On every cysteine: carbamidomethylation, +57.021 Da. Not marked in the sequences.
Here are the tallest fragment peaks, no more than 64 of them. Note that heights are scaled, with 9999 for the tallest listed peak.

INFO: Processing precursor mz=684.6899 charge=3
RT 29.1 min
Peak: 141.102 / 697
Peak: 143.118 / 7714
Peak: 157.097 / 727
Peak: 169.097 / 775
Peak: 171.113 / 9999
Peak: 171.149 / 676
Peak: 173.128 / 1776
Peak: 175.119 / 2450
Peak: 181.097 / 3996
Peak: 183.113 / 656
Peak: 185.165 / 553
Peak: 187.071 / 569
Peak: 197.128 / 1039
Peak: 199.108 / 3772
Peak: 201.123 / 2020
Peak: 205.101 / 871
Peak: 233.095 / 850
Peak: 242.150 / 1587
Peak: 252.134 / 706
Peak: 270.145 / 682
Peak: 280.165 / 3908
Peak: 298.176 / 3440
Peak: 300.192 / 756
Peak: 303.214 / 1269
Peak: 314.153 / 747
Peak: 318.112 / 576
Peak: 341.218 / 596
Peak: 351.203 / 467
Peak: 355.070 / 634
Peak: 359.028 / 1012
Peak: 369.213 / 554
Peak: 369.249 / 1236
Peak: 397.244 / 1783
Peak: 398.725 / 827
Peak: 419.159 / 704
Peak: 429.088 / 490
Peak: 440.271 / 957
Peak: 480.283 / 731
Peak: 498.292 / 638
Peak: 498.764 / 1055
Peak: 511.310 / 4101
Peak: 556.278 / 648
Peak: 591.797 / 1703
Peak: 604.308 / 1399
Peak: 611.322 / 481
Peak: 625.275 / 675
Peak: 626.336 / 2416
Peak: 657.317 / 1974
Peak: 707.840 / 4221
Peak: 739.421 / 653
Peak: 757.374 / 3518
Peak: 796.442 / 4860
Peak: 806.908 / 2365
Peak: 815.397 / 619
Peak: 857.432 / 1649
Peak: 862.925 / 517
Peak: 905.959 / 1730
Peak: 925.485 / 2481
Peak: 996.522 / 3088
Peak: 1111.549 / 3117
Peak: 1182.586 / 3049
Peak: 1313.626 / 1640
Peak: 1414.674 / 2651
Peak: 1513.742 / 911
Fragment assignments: 175.119 -> y1 | 303.214 -> y2 | 440.271 -> y3 | 511.310 -> y4 | 626.336 -> y5 | 796.442 -> y7 | 398.725 -> y7(2+) | 925.485 -> y8 | 996.522 -> y9 | 498.764 -> y9(2+) | 1111.549 -> y10 | 556.278 -> y10(2+) | 1182.586 -> y11 | 591.797 -> y11(2+) | 657.317 -> y12(2+) | 1414.674 -> y13 | 707.840 -> y13(2+) | 1513.742 -> y14 | 757.374 -> y14(2+) | 806.908 -> y15(2+) | 857.432 -> y16(2+) | 905.959 -> y17(2+) | 604.308 -> y17(3+) | 171.113 -> b2 | 242.150 -> b3 | 143.118 -> a2 | 141.102 -> AP-28 internal | 169.097 -> AP internal | 173.128 -> TV-28 internal | 181.097 -> PT-18 internal | 183.113 -> TV-18 internal | 187.071 -> AD internal | 199.108 -> PT internal | 201.123 -> TV internal | 205.101 -> TM-28 internal | 233.095 -> TM internal | 252.134 -> APT-18 internal | 270.145 -> APT internal | 280.165 -> PTV-18 internal | 298.176 -> PTV internal | 300.192 -> TVV internal | 318.112 -> MAD internal | 369.213 -> APTV internal | 397.244 -> PTVV internal | 419.159 -> TMAD internal | 498.292 -> PTVVT internal
Match: GLAPTVVTMADAEGLDAHKR
ID confidence: 99%
Modifications: none | Elemental formula: C87H146N26O29S | Calculated monoisotopic mass: 2051.0470 Da | Intensity explained: 88% | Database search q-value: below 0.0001 | From protein: Histidinol dehydrogenase (hisD, B6EJ88) | Precursor neutral mass: 2051.048 Da | Residues the ladder does not order: G1-L2, G14-L15

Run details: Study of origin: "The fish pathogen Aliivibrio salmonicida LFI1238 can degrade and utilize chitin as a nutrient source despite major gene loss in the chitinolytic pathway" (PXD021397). The sample is from Aliivibrio salmonicida LFI1238. Recorded for this sample: strain: LFI1238; medium: minimal medium with 1% beta-chitin as sole carbon source; time: mid-exponential phase. Peptides were produced with trypsin as the protease. Instrument: Q Exactive; fragmentation: HCD.